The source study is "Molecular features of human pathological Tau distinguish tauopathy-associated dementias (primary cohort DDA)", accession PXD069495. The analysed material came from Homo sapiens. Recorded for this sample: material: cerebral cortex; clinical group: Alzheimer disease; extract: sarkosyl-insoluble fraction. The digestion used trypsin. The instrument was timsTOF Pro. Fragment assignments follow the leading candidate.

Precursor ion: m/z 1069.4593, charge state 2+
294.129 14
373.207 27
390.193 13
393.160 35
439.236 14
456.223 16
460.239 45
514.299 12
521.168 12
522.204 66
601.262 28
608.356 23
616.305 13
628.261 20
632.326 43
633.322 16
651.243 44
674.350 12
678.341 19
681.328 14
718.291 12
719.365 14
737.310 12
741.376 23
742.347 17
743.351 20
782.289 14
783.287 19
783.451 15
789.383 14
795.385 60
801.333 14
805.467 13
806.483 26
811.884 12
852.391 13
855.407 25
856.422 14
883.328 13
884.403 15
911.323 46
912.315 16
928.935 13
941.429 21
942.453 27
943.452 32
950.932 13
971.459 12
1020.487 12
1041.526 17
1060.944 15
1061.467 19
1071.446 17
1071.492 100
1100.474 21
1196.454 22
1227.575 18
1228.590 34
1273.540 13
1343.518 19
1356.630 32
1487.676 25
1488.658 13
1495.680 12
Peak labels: a(2) at 294.129 | y(3) at 373.207 | b(3) at 393.160 | y(4) at 460.239 | b(4) at 522.204 | y(6) at 632.326 | b(5) at 651.243 | b(6) at 782.289 | y(7) at 795.385 | a(7) at 883.328 | b(7) at 911.323 | y(8) at 942.453 | y(8) iso1 at 943.452 | y(9) at 1041.526 | prec-NH3++ at 1060.944 | b(10) at 1196.454 | y(11) at 1227.575 | b(11) at 1343.518 | y(12) at 1356.630 | y(13) at 1487.676
Rank 1: C(+71.04)FAEEMEGEVFYATSPEK
Estimated probability: 99%
Modified residues: propionamide on C1
Precursor error: +1.0 ppm
Intensity explained: 43%
Backbone bonds with an ion: 11 of 17
Source protein: Aggrecan core protein (ACAN, P16112)
Position in protein: 246-263
Organism: Homo sapiens
Specificity: one end was not made by the enzyme